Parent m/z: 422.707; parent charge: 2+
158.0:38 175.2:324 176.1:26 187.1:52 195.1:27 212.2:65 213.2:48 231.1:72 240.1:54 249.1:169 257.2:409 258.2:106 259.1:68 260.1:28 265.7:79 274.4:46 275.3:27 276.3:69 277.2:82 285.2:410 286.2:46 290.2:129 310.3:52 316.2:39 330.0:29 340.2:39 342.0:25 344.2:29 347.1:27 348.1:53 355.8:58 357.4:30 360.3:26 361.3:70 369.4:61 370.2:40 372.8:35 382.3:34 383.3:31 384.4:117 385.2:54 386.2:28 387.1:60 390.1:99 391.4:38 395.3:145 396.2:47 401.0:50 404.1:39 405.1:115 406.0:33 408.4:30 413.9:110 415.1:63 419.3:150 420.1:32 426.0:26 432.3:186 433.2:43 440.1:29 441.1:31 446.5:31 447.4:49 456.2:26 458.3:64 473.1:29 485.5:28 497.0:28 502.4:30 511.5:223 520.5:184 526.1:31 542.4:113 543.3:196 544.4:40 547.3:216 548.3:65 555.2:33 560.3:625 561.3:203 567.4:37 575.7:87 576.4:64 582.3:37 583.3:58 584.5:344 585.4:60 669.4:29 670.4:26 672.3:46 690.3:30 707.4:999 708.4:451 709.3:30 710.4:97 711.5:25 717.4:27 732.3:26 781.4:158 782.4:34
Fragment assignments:
y1 175.2
y2 290.2
y3 361.3
y4 432.3
y5 560.3
y6 707.4
b2 285.2
y3-NH3 344.2
y5-NH3 543.3
y6-NH3 690.3
b3-H2O 395.3
a2 257.2
parent-H2O 2+ 413.9
y4 iso1 433.2
y5-NH3 iso1 544.4
y5 iso1 561.3
y6 iso1 708.4
Putative peptide: HFQAADR [0.80]; alternatively FHQAADR [0.20]
Different peptides fit this precursor.

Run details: Sample details: organism: enrichment culture (Acetobacterium wieringae and Comamonas sp.); material: cells; medium: H2/bicarbonate minimal medium; treatment: no isoprene; time: 10 days. Proteolysis: trypsin. Spectra from Orbitrap Fusion Lumos, fragmentation method HCD. Fragment m/z values are accurate only to about 0.5.